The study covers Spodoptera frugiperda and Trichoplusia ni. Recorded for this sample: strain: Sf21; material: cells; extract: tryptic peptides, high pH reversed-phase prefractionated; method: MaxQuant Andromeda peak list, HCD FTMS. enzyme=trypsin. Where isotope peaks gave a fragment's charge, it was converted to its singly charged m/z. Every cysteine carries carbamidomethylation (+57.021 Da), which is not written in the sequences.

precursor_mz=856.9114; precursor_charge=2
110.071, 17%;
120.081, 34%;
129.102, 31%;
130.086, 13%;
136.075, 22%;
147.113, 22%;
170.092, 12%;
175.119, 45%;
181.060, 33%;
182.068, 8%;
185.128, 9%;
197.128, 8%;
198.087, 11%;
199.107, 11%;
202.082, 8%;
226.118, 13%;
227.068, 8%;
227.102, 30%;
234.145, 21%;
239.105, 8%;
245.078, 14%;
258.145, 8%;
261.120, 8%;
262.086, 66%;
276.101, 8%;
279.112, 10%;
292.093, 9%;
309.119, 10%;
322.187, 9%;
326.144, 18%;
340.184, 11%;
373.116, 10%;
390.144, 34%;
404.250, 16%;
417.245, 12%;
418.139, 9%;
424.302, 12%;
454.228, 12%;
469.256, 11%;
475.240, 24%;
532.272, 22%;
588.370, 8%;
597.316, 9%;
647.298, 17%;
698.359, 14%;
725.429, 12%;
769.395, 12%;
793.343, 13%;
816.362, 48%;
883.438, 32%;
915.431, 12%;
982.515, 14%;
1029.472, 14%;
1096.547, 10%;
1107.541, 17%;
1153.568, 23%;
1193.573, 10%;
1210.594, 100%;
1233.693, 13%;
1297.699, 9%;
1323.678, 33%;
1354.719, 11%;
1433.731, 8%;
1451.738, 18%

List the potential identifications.
NM(+15.99)QLGGNVNATQFFR, 99%

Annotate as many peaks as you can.
1210.594 is y11 | 262.086 is b2 | 175.119 is y1 | 390.144 is b3 | 120.081 is imm(F) | 1323.678 is y12 | 883.438 is y7 | 1153.568 is y10 | 326.144 is b3-CH4SO | 1451.738 is y13 | 982.515 is y8 | 698.359 is y5 | 769.395 is y6 | 198.087 is b2-CH4SO | 469.256 is y3 | 1096.547 is y9 | 1193.573 is y11-NH3 | 373.116 is b3-NH3 | 597.316 is y4 | 322.187 is y2 | 1433.731 is y13-H2O | 276.101 is int M(+15.99)Q

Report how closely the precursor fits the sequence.
From the calculated m/z, 856.9123, an error of -1.0 ppm follows.

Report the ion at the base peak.
The peak at m/z 1210.594 comes from y11, that is, the last 11 residues (GGNVNATQFFR), charge 1+.

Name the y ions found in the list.
y1, y2, y3, y4, y5, y6, y7, y8, y9, y10, y11, y12 and y13.

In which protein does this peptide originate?
ADP-ribosylation factor GTPase-activating protein 2 (LOC118271031, A0A9R0D700, Spodoptera frugiperda), residues 80 to 94; the same sequence is also encoded elsewhere (other genes: 2).